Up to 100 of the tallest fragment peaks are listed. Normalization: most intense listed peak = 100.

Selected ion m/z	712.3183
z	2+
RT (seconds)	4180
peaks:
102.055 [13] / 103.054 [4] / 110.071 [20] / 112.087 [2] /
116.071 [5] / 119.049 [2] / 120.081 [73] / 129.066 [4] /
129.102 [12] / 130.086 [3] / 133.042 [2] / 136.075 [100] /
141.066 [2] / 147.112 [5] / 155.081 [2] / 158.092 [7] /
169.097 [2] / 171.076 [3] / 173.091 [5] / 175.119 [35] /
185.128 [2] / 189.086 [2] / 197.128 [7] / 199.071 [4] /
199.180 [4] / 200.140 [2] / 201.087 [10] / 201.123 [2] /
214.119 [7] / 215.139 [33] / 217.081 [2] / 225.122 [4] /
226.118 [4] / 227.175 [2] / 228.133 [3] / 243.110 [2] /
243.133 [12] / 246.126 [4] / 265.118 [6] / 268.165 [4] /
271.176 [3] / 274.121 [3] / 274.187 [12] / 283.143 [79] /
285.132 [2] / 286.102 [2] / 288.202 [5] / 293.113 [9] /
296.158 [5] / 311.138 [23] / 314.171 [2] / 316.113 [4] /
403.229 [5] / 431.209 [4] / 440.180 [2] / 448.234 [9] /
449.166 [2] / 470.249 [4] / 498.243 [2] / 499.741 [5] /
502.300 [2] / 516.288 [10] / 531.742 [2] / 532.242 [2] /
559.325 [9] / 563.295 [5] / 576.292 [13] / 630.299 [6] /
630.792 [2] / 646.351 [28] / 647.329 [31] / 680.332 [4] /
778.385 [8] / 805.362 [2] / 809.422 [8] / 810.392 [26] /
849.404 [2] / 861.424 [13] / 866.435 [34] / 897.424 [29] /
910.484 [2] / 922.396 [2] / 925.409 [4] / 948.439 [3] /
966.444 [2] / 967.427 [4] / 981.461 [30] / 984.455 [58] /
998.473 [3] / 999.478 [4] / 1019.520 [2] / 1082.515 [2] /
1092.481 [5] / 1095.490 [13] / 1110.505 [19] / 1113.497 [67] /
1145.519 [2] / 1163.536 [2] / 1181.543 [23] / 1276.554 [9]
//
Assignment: FYESSYAQC(cam)LR
Certainty: 0.99
Modifications: carbamidomethylation on C9
Elemental formula: C63H90N16O20S
Calculated mass: 1422.6238 Da
Measured neutral mass: 1422.622 Da
Assignments: 102.055 [imm. E], 112.087 [imm. R-NH3], 120.081 [imm. F], 133.042 [imm. C(cam)], 136.075 [imm. Y], 158.092 [y1-NH3], 175.119 [y1], 189.086 [internal ES-CO], 199.071 [internal ES-H2O], 217.081 [internal ES], 246.126 [internal C(cam)L-CO], 265.118 [internal YE-CO], 271.176 [y2-NH3], 274.121 [internal C(cam)L], 283.143 [a2], 288.202 [y2], 293.113 [internal YE], 311.138 [b2], 431.209 [y3-NH3], 440.180 [b3], 448.234 [y3], 576.292 [y4], 630.299 [y5-NH3], 647.329 [y5], 810.392 [y6], 897.424 [y7], 966.444 [y8-H2O], 967.427 [y8-NH3], 984.455 [y8], 1095.490 [y9-H2O], 1113.497 [y9], 1276.554 [y10]

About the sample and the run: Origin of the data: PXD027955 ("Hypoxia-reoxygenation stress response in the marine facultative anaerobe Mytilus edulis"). The sample under study is from Mytilus edulis. Digestion protease: trypsin. These spectra were measured on Q Exactive.